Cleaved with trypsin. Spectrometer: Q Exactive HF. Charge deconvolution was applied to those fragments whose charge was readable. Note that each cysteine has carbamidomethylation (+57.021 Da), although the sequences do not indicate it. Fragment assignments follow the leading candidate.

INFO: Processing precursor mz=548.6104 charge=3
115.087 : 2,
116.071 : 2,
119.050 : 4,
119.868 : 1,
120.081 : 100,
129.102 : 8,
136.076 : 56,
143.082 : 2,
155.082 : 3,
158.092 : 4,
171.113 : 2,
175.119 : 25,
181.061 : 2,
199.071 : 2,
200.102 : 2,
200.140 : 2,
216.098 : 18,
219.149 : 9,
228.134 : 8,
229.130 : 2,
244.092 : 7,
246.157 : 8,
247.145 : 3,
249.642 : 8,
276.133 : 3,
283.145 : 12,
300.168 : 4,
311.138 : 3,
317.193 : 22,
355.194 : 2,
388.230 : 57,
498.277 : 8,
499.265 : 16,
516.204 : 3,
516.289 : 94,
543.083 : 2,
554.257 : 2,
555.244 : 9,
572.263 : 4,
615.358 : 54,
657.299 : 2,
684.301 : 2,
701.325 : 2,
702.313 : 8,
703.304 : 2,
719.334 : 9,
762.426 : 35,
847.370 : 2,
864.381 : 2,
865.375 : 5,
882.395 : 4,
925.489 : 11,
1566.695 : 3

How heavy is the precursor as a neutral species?
By the relation M = (m/z − 1.00728) × 3, M is 1642.809 Da.

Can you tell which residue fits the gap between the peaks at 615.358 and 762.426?
The spacing of 147.068 matches phenylalanine (F), whose residue mass is 147.068.

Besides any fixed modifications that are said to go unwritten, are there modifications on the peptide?
The answer is no.

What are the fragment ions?
175.12 -> y1, 246.16 -> y2, 317.19 -> y3, 388.23 -> y4, 516.29 -> y5, 615.36 -> y6, 762.43 -> y7, 925.49 -> y8, 216.10 -> b2, 572.26 -> b6, 719.33 -> b7, 882.40 -> b8, 158.09 -> y1-NH3, 229.13 -> y2-NH3, 300.17 -> y3-NH3, 499.27 -> y5-NH3, 199.07 -> b2-NH3, 554.26 -> b6-H2O, 555.24 -> b6-NH3, 701.33 -> b7-H2O, 702.31 -> b7-NH3, 864.38 -> b8-H2O, 865.38 -> b8-NH3, 115.09 -> int(AA-CO), 143.08 -> int(AA), 200.10 -> int(QA), 200.14 -> int(NL-CO), 219.15 -> int(FV-CO), 228.13 -> int(NL), 244.09 -> int(DGA), 247.15 -> int(FV), 276.13 -> int(GAF), 283.15 -> int(FY-CO), 311.14 -> int(FY), 120.08 -> imm F, 136.08 -> imm Y

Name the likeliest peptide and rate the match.
TNLDGAFYFVQAAAR
Certainty: secure

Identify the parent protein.
Short-chain dehydrogenase (BJF96_g979, A0A2J8CG44), residues 122 to 136.

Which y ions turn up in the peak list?
y1, y2, y3, y4, y5, y6, y7 and y8.